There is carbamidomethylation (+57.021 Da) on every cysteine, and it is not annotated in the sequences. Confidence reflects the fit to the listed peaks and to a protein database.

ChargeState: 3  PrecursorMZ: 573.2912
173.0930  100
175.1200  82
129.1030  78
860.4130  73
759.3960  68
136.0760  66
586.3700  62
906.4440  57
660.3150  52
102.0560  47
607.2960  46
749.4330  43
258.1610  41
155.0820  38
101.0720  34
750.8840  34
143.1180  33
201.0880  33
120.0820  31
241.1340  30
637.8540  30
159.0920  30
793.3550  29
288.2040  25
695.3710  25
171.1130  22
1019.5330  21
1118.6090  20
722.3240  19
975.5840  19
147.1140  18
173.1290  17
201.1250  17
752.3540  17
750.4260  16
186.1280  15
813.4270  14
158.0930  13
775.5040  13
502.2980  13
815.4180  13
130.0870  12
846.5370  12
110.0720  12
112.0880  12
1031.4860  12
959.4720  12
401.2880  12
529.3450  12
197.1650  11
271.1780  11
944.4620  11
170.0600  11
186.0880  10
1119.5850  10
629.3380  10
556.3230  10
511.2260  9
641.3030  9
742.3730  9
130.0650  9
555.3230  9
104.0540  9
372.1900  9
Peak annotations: y1 +R = 175.1200, y2 +I = 288.2040, y3 +L = 401.2880, y4 +Q = 529.3450, y5 +G = 586.3700, y6 +Y = 749.4330, y10 = 1118.6090, y11²⁺ +R = 637.8540, y12²⁺ +D = 695.3710, y13²⁺ +Q = 759.3960, b2 +AE = 201.0880, y1-NH3 = 158.0930, y2-NH3 = 271.1780, y11-NH3²⁺ = 629.3380, y13-NH3²⁺ = 750.8840, a2 = 173.0930, Imm-Q = 101.0720, Imm-E = 102.0560, Imm-R-NH3 = 112.0880, Imm-Y = 136.0760
Leading candidate: AEQDRPGSQYGQLIR [very strong, 99%]
Formula: C72H116N24O25
Calculated monoisotopic mass: 1716.8543 Da
Mass error: -1.5 ppm
Intensity explained: 44%
Bond coverage: 10 of 14
From protein: Uridylate kinase (NCU02812, Q7SEK2)
Protein positions: 185-199
Precursor neutral mass: 1716.852 Da
Order not fixed by the main ion series: A1-E2, P6-Q9

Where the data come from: Species of origin: Neurospora crassa. Sample conditions: strain: FGSC 2489; genotype: wild type; medium: Vogel's salts, pre-grown on 2% sucrose; treatment: D-xylose; dose: 2 mM; time: 2 minute. The protease here was trypsin. Acquired on Q Exactive.